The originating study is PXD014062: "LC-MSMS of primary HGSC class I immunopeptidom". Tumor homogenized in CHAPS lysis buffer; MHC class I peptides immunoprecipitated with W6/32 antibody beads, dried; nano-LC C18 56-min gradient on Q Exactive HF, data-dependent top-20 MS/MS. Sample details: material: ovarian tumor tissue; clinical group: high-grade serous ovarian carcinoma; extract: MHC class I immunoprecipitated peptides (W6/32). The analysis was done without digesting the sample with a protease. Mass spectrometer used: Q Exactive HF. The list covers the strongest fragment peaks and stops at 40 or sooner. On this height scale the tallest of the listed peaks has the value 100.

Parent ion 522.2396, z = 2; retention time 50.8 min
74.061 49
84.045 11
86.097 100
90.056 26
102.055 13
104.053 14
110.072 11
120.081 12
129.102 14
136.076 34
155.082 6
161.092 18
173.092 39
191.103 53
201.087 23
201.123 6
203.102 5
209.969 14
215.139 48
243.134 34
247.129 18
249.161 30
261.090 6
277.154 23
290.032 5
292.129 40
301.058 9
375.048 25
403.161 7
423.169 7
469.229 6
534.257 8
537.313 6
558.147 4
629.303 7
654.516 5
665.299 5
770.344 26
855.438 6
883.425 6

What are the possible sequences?
1. LEYQMSTTA (prob. 99%)

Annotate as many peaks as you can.
74.06 -> immonium T; 84.05 -> immonium E-H2O; 86.10 -> immonium L/I; 90.06 -> y(1); 102.06 -> immonium E; 104.05 -> immonium M; 136.08 -> immonium Y; 173.09 -> y(2)-H2O; 191.10 -> y(2); 203.10 -> internal TT; 215.14 -> a(2); 243.13 -> b(2); 292.13 -> internal YQ; 423.17 -> internal YQM; 534.26 -> b(4); 665.30 -> b(5)

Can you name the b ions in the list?
b2, b4 and b5.

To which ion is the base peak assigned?
m/z 86.097: immonium L/I, the immonium ion of leucine or isoleucine.

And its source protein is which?
Junction plakoglobin (JUP, P14923), residues 72 to 80.

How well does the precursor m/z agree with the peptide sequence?
Error in ppm: +0.5 (calculated m/z 522.2393).